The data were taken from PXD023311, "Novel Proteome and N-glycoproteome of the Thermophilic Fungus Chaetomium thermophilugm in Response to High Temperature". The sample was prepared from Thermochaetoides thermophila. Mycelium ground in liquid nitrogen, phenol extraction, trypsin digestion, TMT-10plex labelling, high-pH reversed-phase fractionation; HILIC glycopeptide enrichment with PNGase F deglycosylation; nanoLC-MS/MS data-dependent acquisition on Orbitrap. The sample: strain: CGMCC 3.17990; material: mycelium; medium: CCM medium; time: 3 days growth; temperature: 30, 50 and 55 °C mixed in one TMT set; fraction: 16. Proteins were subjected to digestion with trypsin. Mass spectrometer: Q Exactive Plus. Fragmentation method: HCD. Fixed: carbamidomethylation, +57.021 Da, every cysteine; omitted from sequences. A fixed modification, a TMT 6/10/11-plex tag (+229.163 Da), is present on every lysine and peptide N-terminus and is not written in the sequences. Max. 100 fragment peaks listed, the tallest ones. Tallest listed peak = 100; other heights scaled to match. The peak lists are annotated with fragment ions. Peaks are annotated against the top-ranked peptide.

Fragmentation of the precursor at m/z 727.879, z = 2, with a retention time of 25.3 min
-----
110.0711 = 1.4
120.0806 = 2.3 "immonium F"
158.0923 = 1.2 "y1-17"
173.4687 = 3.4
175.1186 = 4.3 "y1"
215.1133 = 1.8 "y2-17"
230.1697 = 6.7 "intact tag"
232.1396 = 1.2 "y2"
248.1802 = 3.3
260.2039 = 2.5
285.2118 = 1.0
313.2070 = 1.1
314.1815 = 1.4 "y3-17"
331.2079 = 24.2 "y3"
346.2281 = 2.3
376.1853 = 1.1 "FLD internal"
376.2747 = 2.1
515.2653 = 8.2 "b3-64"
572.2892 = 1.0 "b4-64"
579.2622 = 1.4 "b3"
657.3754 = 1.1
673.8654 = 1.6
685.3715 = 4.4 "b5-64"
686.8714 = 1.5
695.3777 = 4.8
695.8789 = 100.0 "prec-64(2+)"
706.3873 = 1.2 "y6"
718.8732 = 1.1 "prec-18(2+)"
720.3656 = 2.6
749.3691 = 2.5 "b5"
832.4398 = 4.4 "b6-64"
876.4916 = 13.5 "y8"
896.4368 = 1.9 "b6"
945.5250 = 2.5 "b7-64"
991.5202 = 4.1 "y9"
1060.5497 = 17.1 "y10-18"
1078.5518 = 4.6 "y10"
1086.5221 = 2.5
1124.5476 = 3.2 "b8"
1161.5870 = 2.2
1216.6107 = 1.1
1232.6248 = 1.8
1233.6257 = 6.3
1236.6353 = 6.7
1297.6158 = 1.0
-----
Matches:
  M(ox)SDGLFLDVGR | very strong
Theoretical neutral mass: 1453.7438 Da
Bond coverage: 8 of 10
Species: Chaetomium thermophilum
Precursor neutral mass: 1453.743 Da
Order not fixed by the main ion series: G4-L5, L7-D8